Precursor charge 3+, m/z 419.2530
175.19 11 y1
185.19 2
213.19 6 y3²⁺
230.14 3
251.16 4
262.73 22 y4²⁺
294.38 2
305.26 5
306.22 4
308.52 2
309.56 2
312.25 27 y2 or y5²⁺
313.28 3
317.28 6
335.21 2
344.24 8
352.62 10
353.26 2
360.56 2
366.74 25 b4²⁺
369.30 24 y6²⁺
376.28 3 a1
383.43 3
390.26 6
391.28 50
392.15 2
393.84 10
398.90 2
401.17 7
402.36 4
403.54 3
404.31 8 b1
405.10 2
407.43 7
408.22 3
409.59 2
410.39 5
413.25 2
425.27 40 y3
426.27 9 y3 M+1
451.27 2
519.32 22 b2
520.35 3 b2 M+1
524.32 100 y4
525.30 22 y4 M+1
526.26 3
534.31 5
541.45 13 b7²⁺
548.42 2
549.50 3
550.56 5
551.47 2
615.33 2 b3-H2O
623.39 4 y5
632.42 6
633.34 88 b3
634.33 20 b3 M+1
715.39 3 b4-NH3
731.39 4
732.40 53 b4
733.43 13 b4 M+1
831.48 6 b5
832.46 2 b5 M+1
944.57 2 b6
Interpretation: [+304.2071]-VDNVVLHR
Assignment confidence: 99%
Runners-up: n/a
Mods: a TMTpro tag on the N-terminus
Molecular formula: C49[13C]7H95N15[15N]2O15
Monoisotopic mass: 1254.7369 Da
Precursor error: +0.2 ppm
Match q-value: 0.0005
Order taken from the database: none

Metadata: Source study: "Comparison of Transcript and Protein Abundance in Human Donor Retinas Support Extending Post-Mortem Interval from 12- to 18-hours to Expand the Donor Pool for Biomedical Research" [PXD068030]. Sampled organism(s): Homo sapiens. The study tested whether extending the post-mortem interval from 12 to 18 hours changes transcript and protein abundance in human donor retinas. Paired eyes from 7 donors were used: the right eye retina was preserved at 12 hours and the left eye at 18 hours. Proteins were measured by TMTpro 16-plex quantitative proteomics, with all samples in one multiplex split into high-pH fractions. Sample details: material: retina (macular punch inferior to fovea); mixed in multiplex: post-mortem interval 12 h and 18 h, 7 donors; fraction: high pH fraction 22% acetonitrile. The protein sample was treated with trypsin for digestion. Fragmentation by CID; spectra measured on Orbitrap Eclipse. Fragment tolerance: 0.5 m/z.